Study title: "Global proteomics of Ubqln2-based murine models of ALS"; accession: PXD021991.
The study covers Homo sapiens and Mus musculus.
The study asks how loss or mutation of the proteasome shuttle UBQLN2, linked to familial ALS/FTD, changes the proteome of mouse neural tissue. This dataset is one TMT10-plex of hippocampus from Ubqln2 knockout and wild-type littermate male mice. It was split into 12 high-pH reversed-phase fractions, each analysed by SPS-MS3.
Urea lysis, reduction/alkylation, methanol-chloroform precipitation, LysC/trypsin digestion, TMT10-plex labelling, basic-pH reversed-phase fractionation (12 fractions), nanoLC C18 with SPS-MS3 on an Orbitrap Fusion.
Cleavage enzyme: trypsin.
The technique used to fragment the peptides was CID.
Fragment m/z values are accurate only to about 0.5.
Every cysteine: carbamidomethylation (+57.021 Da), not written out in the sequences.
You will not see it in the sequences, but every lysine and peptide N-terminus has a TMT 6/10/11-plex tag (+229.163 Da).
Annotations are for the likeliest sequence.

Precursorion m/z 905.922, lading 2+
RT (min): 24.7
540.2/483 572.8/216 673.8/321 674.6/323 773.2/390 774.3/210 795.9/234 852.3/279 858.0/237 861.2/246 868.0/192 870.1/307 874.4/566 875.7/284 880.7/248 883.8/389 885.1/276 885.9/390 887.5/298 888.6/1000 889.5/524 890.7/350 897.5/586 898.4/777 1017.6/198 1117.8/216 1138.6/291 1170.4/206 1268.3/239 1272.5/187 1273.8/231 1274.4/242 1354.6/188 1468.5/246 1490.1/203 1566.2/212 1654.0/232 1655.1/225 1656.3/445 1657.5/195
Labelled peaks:
674.6 b4
773.2 b5 +V
1272.5 b9
774.3 b5 isotope
Hits:
1. NNSEVQNQECGFR, strong
PTMs: only the fixed ones; Monoisotopic mass: 1809.8267 Da; Explained intensity: 9%; Bonds covered: 3 of 12; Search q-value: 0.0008; Residues the ladder does not order: N1-E4, Q6-E9, C10-R13